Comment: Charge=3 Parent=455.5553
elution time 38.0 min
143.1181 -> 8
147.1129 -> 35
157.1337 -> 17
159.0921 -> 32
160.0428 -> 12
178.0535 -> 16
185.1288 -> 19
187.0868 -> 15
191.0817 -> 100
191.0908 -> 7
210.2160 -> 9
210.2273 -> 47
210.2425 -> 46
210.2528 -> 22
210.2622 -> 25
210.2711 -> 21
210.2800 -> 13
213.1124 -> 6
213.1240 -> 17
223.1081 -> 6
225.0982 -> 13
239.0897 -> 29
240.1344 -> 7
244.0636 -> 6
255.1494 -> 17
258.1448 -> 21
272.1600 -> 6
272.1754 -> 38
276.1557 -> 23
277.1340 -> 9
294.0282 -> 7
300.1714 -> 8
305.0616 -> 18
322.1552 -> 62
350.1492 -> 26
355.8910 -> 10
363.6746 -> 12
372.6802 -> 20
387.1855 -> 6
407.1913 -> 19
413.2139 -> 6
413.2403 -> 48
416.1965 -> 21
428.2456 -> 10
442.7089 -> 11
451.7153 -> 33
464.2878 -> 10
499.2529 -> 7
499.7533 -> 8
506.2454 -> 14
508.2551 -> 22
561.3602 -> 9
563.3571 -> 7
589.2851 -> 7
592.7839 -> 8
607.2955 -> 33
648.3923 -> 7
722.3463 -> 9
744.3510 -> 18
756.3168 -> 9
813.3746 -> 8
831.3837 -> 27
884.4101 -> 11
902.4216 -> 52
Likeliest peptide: YWIASHTTEEK
ID confidence: 99%
Mods: none; Molecular formula: C62H89N15O20; Precursor error: +2.4 ppm; Backbone bonds with an ion: 8 of 10; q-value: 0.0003; Measured neutral mass: 1363.644 Da; Cleavage: one end was not made by the enzyme
Fragment assignments:
m/z 147.1129: y1+
m/z 276.1557: y2+
m/z 506.2454: y4+
m/z 607.2955: y5+
m/z 744.3510: y6+
m/z 372.6802: y6++
m/z 831.3837: y7+
m/z 416.1965: y7++
m/z 902.4216: y8+
m/z 451.7153: y8++
m/z 508.2551: y9++
m/z 350.1492: b2+
m/z 258.1448: y2-H2O+
m/z 387.1855: y3-H2O+
m/z 589.2851: y5-H2O+
m/z 363.6746: y6-H2O++
m/z 813.3746: y7-H2O+
m/z 407.1913: y7-H2O++
m/z 884.4101: y8-H2O+
m/z 442.7089: y8-H2O++
m/z 499.2529: y9-H2O++
m/z 592.7839: y10-NH3++
m/z 322.1552: a2+
m/z 157.1337: internal IA-CO
m/z 185.1288: internal IA
m/z 225.0982: internal SH
m/z 272.1600: internal IAS
m/z 272.1754: internal WI-CO
m/z 300.1714: internal WI
m/z 159.0921: immonium W
m/z 499.7533: y9-H2O++ isotope

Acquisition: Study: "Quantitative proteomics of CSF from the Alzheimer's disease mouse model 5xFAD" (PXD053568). The sample analysed here came from Mus musculus. Enzyme used for proteolysis: trypsin. The instrument was Q Exactive HF, and the fragmentation method was HCD.